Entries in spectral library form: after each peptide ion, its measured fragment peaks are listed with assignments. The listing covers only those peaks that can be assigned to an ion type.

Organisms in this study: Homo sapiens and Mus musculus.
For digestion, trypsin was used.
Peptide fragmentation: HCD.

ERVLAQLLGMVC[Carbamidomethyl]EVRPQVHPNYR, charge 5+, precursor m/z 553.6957
777.883 (100) <y12++>
697.398 (54) <b6+>
827.417 (53) <y13++>
810.483 (34) <b7+>
921.448 (31) <y15++>
614.634 (26) <y15+++>
551.947 (22) <y13+++>
697.866 (20) <y11++>
569.341 (20) <b5+>
189.069 (16) <internal GM>
549.277 (16) <y4+>
633.346 (15) <y10++>
161.074 (15) <internal GM-CO>
782.488 (12) <a7+>
518.925 (10) <y12+++>
110.071 (9) <Imm-H>
498.304 (8) <b4+>
349.203 (8) <b6++>
595.625 (7) <y14+++>
652.329 (7) <y16+++>
769.370 (6) <y12-NH3++>
892.938 (6) <y14++>
583.812 (6) <y9++>
1010.515 (5) <y8+>
405.747 (5) <b7++>
669.402 (5) <a6+>
175.119 (4) <y1+>
793.458 (4) <b7-NH3+>
302.154 (4) <internal LGM>
136.076 (4) <Imm-Y>
686.337 (3) <y5+>
171.112 (3) <internal LG>
Estimated confidence: confident

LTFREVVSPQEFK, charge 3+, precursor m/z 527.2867
648.335 (100) <y5+>
746.419 (91) <b6+>
733.884 (91) <y12++>
735.366 (80) <y6+>
683.361 (67) <y11++>
129.102 (54) <y1-H2O+>
324.671 (51) <y5++>
294.181 (44) <y2+>
187.144 (40) <a2+>
120.080 (40) <Imm-F>
147.112 (35) <y1+>
647.350 (33) <b5+>
845.486 (32) <b7+>
355.161 (28) <internal PQE>
834.436 (27) <y7+>
215.138 (26) <b2+>
226.118 (22) <internal PQ>
405.217 (20) <y3-H2O+>
130.086 (19) <y1-NH3+>
817.494 (18) <a7+>
551.286 (17) <y4+>
423.224 (15) <y3+>
932.516 (15) <b8+>
442.193 (13) <internal SPQE>
Estimated confidence: confident

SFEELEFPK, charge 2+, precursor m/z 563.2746
207.113 (100) <a2+>
120.081 (31) <Imm-F>
244.165 (31) <y2+>
891.445 (29) <y7+>
235.107 (18) <b2+>
762.402 (16) <y6+>
391.235 (14) <y3+>
215.139 (12) <internal EL-CO>
243.134 (11) <internal EL>
147.113 (10) <y1+>
129.102 (9) <y1-H2O+>
633.363 (9) <y5+>
520.275 (6) <y4+>
873.432 (6) <y7-H2O+>
277.117 (6) <internal FE>
225.123 (6) <internal EL-H2O>
226.155 (5) <y2-H2O+>
259.091 (5) <internal EE>
Estimated confidence: confident

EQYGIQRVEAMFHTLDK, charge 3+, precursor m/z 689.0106
136.075 (100) <Imm-Y>
120.081 (75) <Imm-F>
110.071 (65) <Imm-H>
904.464 (64) <y15++>
822.929 (60) <y14++>
129.102 (60) <y1-H2O+>
147.113 (43) <y1+>
240.098 (34) <b2-H2O+>
130.086 (26) <y1-NH3+>
737.880 (23) <y12++>
895.456 (20) <y15-H2O++>
258.109 (19) <b2+>
187.144 (18) <internal TL-CO>
215.139 (15) <internal TL>
813.921 (14) <y14-H2O++>
962.477 (13) <y8+>
613.334 (13) <y5+>
891.440 (13) <y7+>
728.876 (12) <y12-H2O++>
460.181 (11) <b4-H2O+>
760.401 (11) <y6+>
603.306 (11) <y15+++>
476.271 (10) <y4+>
Estimated confidence: confident